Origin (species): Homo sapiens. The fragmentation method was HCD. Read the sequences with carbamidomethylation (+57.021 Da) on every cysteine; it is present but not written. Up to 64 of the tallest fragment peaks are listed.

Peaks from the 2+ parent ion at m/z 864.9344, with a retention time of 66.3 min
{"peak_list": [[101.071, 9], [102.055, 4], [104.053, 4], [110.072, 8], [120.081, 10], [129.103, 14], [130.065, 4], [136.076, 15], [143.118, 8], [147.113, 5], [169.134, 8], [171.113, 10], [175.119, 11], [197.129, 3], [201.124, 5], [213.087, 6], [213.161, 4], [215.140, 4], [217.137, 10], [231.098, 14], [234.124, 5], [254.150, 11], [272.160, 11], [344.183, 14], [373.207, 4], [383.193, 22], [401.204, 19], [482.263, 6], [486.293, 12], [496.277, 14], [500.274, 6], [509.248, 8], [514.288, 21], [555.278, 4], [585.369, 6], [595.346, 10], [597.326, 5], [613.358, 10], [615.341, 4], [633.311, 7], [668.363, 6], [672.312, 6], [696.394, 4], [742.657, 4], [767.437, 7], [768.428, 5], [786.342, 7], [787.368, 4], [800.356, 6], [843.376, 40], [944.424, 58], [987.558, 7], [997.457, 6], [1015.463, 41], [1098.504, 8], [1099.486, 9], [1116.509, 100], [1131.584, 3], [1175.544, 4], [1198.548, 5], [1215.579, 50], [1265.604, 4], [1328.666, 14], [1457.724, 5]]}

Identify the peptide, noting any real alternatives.
1. GLTELVTATGNYGNYR [very strong]

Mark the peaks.
y1: 175.119
y4: 509.248
y5: 672.312
y7: 843.376
y8: 944.424
y9: 1015.463
y10: 1116.509
y11: 1215.579
y12: 1328.666
b2: 171.113
b3: 272.160
b4: 401.204
b5: 514.288
b6: 613.358
y9-H2O: 997.457
y10-H2O: 1098.504
y10-NH3: 1099.486
y11-NH3: 1198.548
b3-H2O: 254.150
b4-H2O: 383.193
b5-H2O: 496.277
b6-H2O: 595.346
b7-H2O: 696.394
b8-H2O: 767.437
a2: 143.118
a4: 373.207
a5: 486.293
int LT-H2O: 197.129
int VT: 201.124
int TE-H2O: 213.087
int LV: 213.161
int LT: 215.140
int TE: 231.098
int LTE: 344.183
E immonium: 102.055
Y immonium: 136.076

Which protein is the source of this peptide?
RAS guanyl-releasing protein 2 (RASGRP2, Q7LDG7), residues 275 to 290.

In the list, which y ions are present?
y1, y4, y5, y7, y8, y9, y10, y11 and y12.